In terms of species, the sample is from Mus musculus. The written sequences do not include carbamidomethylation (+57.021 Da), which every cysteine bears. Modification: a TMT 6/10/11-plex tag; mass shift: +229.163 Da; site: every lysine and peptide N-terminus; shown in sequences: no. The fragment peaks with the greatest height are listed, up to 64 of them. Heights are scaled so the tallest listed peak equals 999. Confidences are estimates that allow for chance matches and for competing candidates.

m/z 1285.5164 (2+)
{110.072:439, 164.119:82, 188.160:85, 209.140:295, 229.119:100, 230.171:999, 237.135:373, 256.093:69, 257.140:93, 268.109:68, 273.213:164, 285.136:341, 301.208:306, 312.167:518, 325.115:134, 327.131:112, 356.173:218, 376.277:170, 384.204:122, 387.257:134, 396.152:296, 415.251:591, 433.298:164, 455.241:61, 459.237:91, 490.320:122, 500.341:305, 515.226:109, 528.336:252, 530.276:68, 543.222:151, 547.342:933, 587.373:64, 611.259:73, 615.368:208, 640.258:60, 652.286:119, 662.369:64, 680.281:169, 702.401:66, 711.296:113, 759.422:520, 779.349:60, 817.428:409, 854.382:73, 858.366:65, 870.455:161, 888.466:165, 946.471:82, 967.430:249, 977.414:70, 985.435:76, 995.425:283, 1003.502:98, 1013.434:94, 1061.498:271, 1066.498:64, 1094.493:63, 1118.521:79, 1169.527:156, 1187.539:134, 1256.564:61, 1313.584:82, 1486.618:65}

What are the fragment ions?
m/z 376.28: y1
m/z 433.30: y2
m/z 490.32: y3
m/z 547.34: y4
m/z 662.37: y5
m/z 759.42: y6
m/z 888.47: y7
m/z 1003.50: y8
m/z 301.21: b1
m/z 415.25: b2
m/z 528.34: b3
m/z 615.37: b4
m/z 702.40: b5
m/z 817.43: b6
m/z 946.47: b7
m/z 1061.50: b8
m/z 1118.52: b9
m/z 870.46: y7-H2O
m/z 1187.54: b10-H3PO4
m/z 273.21: a1
m/z 387.26: a2
m/z 500.34: a3
m/z 587.37: a4
m/z 327.13: PDGG internal
m/z 230.17: intact tag

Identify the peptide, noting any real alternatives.
ANLSSDEDGS[Phospho]S[Phospho]DDEPDGGGK, 99%

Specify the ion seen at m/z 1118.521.
The peak at m/z 1118.521 is b9: the first 9 residues (ANLSSDEDG), charge 1+.

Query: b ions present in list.
b1, b2, b3, b4, b5, b6, b7, b8 and b9.